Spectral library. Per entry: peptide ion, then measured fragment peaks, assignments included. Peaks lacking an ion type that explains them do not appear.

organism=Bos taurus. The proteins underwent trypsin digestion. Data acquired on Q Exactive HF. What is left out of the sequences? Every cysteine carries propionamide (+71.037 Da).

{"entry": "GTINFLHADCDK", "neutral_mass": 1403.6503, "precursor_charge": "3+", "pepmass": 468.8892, "peakList": [[110.071, 93, "Imm-H"], [120.081, 90, "Imm-F"], [129.102, 100, "y_1-H2O"], [130.086, 66, "y_1-NH3"], [131.081, 67, "a_2"], [141.065, 20, "b_2-H2O"], [147.113, 84, "y_1"], [159.077, 44, "b_2"], [228.134, 61, "int IN"], [234.123, 52, "int NF-CO"], [251.149, 24, "int LH"], [254.150, 16, "b_3-H2O"], [262.118, 28, "int NF"], [375.202, 46, "int INF"], [380.157, 45, "y_6 2+"], [436.186, 31, "y_3"], [436.704, 45, "y_7 2+"], [510.230, 21, "y_8 2+"], [551.214, 26, "y_4"], [558.747, 19, "y_9-NH3 2+"], [567.254, 58, "y_9 2+"], [622.246, 64, "y_5"], [623.789, 20, "y_10 2+"], [759.313, 97, "y_6"], [872.393, 41, "y_7"]]}
Confidence in the match: 0.99

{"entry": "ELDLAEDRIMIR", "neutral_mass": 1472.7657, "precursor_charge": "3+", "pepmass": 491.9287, "peakList": [[175.119, 26, "y_1"], [215.138, 22, "a_2"], [340.153, 13, "b_3-H2O"], [344.718, 22, "y_5 2+"], [402.232, 21, "y_6 2+"], [466.752, 43, "y_7 2+"], [502.270, 100, "y_8 2+"], [558.813, 62, "y_9 2+"], [616.326, 59, "y_10 2+"]]}
Confidence in the match: 0.99

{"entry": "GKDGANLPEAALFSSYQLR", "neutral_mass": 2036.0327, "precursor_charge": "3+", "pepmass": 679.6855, "peakList": [[175.119, 27, "y_1"], [199.108, 13, "int PE-CO"], [227.103, 22, "int PE"], [298.139, 14, "int PEA"], [369.178, 14, "int PEAA"], [579.320, 17, "y_4"], [656.342, 14, "b_7"], [666.359, 29, "y_5"], [753.388, 71, "b_8"], [882.441, 12, "b_9"], [900.458, 100, "y_7"], [953.472, 12, "b_10"], [1013.543, 26, "y_8"], [1024.505, 23, "b_11"], [1084.587, 15, "y_9"], [1137.583, 11, "b_12"]]}
Confidence in the match: 0.99